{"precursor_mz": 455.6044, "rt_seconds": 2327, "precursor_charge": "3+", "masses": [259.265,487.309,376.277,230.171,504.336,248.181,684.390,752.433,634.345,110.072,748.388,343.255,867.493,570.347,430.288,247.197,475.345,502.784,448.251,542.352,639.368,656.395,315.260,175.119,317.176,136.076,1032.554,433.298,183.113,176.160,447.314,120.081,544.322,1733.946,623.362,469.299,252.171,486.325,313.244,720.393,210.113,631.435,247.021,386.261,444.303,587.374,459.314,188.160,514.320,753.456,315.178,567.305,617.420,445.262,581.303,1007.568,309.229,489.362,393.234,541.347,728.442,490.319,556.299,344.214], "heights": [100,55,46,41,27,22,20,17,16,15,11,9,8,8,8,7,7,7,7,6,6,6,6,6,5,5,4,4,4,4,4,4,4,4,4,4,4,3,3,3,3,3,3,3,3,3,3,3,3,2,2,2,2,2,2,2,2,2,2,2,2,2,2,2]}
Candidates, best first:
  (+229.16)-ISGM(+15.99)NLQK(+229.16) [secure, 99%]
Modified residues: a TMT 6/10/11-plex tag on the N-terminus, oxidation on M4 and a TMT 6/10/11-plex tag on K8; Formula: C53[13C]8H107N13[15N]2O17S; Calculated monoisotopic mass: 1363.7899 Da; Error: +1.1 ppm; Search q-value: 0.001; Order not shown by the fragments: none
Fragment annotation:
376.277	y1
504.336	y2
617.420	y3
343.255	b1
430.288	b2
487.309	b3
634.345	b4
748.388	b5
486.325	y2-H2O
469.299	b3-H2O
570.347	b4-CH4SO
684.390	b5-CH4SO
315.260	a1
459.314	a3
720.393	a5
230.171	tag ion

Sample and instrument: The sample comes from Bacillus subtilis PY79. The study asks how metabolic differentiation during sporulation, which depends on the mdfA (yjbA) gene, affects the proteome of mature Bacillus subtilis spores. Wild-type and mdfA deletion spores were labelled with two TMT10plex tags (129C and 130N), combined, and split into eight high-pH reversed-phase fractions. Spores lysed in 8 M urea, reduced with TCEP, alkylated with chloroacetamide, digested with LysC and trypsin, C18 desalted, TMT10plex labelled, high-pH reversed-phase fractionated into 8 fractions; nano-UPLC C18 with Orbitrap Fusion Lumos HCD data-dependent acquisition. Sample details: strain: PY79; material: mature spores; extract: high pH reversed-phase peptide fraction; fraction: 5. Enzymatic digestion was performed using trypsin.